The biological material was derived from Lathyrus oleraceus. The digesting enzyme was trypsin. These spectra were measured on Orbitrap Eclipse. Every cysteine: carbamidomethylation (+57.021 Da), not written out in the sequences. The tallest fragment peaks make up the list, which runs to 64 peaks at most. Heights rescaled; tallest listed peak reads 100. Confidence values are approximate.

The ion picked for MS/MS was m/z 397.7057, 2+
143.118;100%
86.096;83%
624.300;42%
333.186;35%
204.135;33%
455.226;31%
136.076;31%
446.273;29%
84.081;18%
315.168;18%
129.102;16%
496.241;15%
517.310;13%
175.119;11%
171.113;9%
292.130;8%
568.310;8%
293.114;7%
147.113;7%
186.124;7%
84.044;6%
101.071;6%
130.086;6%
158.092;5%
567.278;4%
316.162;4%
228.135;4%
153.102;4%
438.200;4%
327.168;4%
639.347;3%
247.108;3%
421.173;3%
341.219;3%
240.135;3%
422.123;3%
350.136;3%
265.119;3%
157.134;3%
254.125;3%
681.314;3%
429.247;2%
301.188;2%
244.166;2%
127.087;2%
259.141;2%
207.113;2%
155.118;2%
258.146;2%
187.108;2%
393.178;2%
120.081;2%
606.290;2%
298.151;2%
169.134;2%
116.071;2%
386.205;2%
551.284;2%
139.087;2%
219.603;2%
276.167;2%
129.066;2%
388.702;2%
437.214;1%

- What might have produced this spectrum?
  GLGAYEGK (confident, 99%)

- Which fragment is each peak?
  84.044  immonium E-H2O
84.081  immonium K-NH3
86.096  immonium L/I
101.071  internal GA-CO
129.066  internal GA
129.102  y1-H2O
130.086  y1-NH3
136.076  immonium Y
143.118  a2
147.113  y1
153.102  b2-H2O
171.113  b2
186.124  y2-H2O
187.108  y2-NH3
204.135  y2
228.135  b3
265.119  internal YE-CO
292.130  internal GAY
293.114  internal YE
315.168  y3-H2O
350.136  internal YEG
388.702  prec-H2O^2
421.173  internal GAYE
496.241  y4
567.278  y5
606.290  y6-H2O
624.300  y6